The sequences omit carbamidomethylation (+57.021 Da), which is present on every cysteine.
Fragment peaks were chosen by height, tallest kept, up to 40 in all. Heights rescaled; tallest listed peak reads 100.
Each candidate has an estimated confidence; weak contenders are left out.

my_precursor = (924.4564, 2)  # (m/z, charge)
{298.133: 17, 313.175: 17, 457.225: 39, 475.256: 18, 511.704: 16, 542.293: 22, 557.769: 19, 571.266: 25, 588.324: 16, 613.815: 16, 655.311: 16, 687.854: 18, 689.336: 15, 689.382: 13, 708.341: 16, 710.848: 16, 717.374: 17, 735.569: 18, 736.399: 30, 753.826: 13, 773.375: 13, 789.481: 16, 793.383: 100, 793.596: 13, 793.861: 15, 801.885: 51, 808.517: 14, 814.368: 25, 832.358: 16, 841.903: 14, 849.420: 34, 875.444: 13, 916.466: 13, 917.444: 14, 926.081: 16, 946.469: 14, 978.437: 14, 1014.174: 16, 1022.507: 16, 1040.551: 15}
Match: EDVLNSLNNNFLQTLN (likely)
Observed mass: 1846.898 Da
Fragment assignments:
{298.133: 17 ?, 313.175: 17 ?, 457.225: 39 b4, 475.256: 18 y4, 511.704: 16 ?, 542.293: 22 ?, 557.769: 19 ?, 571.266: 25 b5, 588.324: 16 y5, 613.815: 16 ?, 655.311: 16 ?, 687.854: 18 ?, 689.336: 15 ?, 689.382: 13 ?, 708.341: 16 ?, 710.848: 16 ?, 717.374: 17 ?, 735.569: 18 ?, 736.399: 30 ?, 753.826: 13 ?, 773.375: 13 ?, 789.481: 16 ?, 793.383: 100 ?, 793.596: 13 ?, 793.861: 15 ?, 801.885: 51 ?, 808.517: 14 ?, 814.368: 25 ?, 832.358: 16 ?, 841.903: 14 ?, 849.420: 34 ?, 875.444: 13 ?, 916.466: 13 ?, 917.444: 14 ?, 926.081: 16 ?, 946.469: 14 y8-NH3, 978.437: 14 ?, 1014.174: 16 ?, 1022.507: 16 ?, 1040.551: 15 ?}

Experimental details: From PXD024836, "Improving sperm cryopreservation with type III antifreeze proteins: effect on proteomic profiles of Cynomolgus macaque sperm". The sample: organism: Macaca fascicularis; material: sperm. The enzyme used for digestion was trypsin. Data were collected on timsTOF Pro.